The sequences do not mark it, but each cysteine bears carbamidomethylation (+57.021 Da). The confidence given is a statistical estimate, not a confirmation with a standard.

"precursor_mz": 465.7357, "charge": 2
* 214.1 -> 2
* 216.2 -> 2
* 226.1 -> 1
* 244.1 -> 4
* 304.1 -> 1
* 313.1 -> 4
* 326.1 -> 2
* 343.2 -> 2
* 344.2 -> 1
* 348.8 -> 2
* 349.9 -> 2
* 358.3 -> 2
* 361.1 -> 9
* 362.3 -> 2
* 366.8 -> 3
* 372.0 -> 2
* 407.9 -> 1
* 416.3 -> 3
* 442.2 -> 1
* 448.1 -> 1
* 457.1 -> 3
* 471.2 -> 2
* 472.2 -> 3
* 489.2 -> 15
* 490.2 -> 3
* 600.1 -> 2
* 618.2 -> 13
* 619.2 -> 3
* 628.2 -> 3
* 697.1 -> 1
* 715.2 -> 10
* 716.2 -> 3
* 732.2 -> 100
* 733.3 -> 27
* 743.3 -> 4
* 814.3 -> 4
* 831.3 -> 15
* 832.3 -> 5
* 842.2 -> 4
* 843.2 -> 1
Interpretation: VVNEQGER - confident
Modified residues: none | Formula: C37H63N13O15 | Theoretical neutral mass: 929.4567 Da | Precursor error: +0.2 ppm | Cleavages seen: 6 of 7 | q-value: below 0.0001 | Organism: Bacillus subtilis | Precursor neutral mass: 929.457 Da
Peak labels:
* 214.1 -> 2 = ?
* 216.2 -> 2 = ?
* 226.1 -> 1 = ?
* 244.1 -> 4 = ?
* 304.1 -> 1 = y(2)
* 313.1 -> 4 = b(3)
* 326.1 -> 2 = ?
* 343.2 -> 2 = ?
* 344.2 -> 1 = ?
* 348.8 -> 2 = ?
* 349.9 -> 2 = ?
* 358.3 -> 2 = ?
* 361.1 -> 9 = y(3)
* 362.3 -> 2 = y(3) isotope
* 366.8 -> 3 = y(6)^2+
* 372.0 -> 2 = ?
* 407.9 -> 1 = ?
* 416.3 -> 3 = y(7)^2+
* 442.2 -> 1 = b(4)
* 448.1 -> 1 = ?
* 457.1 -> 3 = ?
* 471.2 -> 2 = y(4)-H2O
* 472.2 -> 3 = y(4)-NH3
* 489.2 -> 15 = y(4)
* 490.2 -> 3 = y(4) isotope
* 600.1 -> 2 = ?
* 618.2 -> 13 = y(5)
* 619.2 -> 3 = y(5) isotope
* 628.2 -> 3 = ?
* 697.1 -> 1 = ?
* 715.2 -> 10 = y(6)-NH3
* 716.2 -> 3 = y(6)-NH3 isotope
* 732.2 -> 100 = y(6)
* 733.3 -> 27 = y(6) isotope
* 743.3 -> 4 = ?
* 814.3 -> 4 = y(7)-NH3
* 831.3 -> 15 = y(7)
* 832.3 -> 5 = y(7) isotope
* 842.2 -> 4 = ?
* 843.2 -> 1 = ?

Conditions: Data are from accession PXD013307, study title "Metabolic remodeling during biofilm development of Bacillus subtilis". Source species: Bacillus subtilis subsp. subtilis NCIB 3610 = ATCC 6051 = DSM 10. Recorded for this sample: strain: NCIB 3610; material: pellicle biofilm cells; time: 28 h. The protease used was trypsin. Which fragmentation method? HCD. Expect fragment mass errors of up to 0.5 m/z.